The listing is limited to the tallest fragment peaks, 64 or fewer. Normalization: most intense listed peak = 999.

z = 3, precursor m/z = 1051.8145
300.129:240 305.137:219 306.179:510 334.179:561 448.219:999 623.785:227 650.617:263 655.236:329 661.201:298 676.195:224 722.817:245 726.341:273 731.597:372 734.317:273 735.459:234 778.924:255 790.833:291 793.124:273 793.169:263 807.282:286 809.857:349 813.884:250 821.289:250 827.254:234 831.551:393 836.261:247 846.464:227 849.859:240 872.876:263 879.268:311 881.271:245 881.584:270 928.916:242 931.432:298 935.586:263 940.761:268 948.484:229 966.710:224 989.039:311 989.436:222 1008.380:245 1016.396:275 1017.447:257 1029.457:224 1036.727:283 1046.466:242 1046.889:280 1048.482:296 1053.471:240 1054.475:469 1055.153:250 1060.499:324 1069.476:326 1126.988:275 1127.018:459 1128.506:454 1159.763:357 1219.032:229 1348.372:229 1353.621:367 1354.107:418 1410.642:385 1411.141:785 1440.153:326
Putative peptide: (+57.02)-LYNPENIYLSEHGGGAGNNWASGFSQGEK 0.40
Measured neutral mass: 3152.422 Da
Identified fragments:
300.129 240 int. GAGN
305.137 219 n/a
306.179 510 a2+
334.179 561 b2+
448.219 999 b3+
623.785 227 n/a
650.617 263 n/a
655.236 329 n/a
661.201 298 n/a
676.195 224 n/a
722.817 245 n/a
726.341 273 n/a
731.597 372 n/a
734.317 273 n/a
735.459 234 n/a
778.924 255 n/a
790.833 291 n/a
793.124 273 n/a
793.169 263 n/a
807.282 286 n/a
809.857 349 n/a
813.884 250 b14-H2O++
821.289 250 n/a
827.254 234 n/a
831.551 393 n/a
836.261 247 n/a
846.464 227 n/a
849.859 240 n/a
872.876 263 n/a
879.268 311 n/a
881.271 245 n/a
881.584 270 n/a
928.916 242 n/a
931.432 298 n/a
935.586 263 n/a
940.761 268 y27+++
948.484 229 n/a
966.710 224 n/a
989.039 311 n/a
989.436 222 n/a
1008.380 245 n/a
1016.396 275 n/a
1017.447 257 n/a
1029.457 224 b19++
1036.727 283 n/a
1046.466 242 n/a
1046.889 280 n/a
1048.482 296 n/a
1053.471 240 n/a
1054.475 469 n/a
1055.153 250 n/a
1060.499 324 n/a
1069.476 326 n/a
1126.988 275 y22++
1127.018 459 n/a
1128.506 454 n/a
1159.763 357 n/a
1219.032 229 n/a
1348.372 229 n/a
1353.621 367 y26++
1354.107 418 n/a
1410.642 385 y27++
1411.141 785 b26++
1440.153 326 n/a

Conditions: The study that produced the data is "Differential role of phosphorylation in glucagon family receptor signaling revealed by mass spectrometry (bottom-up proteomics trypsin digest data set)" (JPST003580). Sample species: Homo sapiens. Experimental condition: strain: FreeStyle 293-F; material: cells; treatment: vehicle (DMSO); time: 10 min. Protease used: trypsin.